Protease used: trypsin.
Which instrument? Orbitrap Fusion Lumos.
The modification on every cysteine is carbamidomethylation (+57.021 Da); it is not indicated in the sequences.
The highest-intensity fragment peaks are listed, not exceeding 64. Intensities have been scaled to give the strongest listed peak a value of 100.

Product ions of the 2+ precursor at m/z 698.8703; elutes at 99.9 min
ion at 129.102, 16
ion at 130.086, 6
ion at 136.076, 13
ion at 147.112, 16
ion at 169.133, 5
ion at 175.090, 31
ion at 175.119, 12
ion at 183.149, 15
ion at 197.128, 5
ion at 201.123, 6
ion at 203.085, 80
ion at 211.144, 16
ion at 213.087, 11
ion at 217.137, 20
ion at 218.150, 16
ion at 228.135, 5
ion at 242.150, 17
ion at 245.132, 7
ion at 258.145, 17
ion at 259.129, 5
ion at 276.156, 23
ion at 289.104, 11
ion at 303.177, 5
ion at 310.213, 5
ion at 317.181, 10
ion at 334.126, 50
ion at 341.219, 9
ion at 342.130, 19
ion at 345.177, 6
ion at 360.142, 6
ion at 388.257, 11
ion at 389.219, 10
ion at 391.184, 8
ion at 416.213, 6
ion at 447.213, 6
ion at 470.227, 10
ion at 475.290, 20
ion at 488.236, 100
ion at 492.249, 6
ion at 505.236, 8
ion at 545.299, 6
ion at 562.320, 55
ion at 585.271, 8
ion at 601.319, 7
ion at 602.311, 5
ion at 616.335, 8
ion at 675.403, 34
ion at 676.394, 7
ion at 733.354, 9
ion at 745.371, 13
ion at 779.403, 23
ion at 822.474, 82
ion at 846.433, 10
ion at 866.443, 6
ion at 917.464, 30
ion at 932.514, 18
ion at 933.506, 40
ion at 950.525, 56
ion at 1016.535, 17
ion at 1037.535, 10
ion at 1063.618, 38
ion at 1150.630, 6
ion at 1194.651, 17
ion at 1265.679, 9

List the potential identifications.
MAMLQFISSGLAK - 99%

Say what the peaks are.
129.102,y1-H2O
130.086,y1-NH3
147.112,y1
175.090,a2
201.123,y2-NH3
203.085,b2
217.137,internal ML-CO
218.150,y2
242.150,internal LQ
245.132,internal ML
258.145,internal SGL
334.126,b3
345.177,internal ISSG
388.257,y4
389.219,internal LQF
447.213,b4
475.290,y5
545.299,y6-NH3
562.320,y6
675.403,y7
822.474,y8
932.514,y9-H2O
933.506,y9-NH3
950.525,y9
1063.618,y10
1194.651,y11
1265.679,y12

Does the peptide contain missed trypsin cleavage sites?
No missed sites.

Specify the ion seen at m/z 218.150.
m/z 218.150 is labelled y2, which refers to the last 2 residues (AK), charge 1+.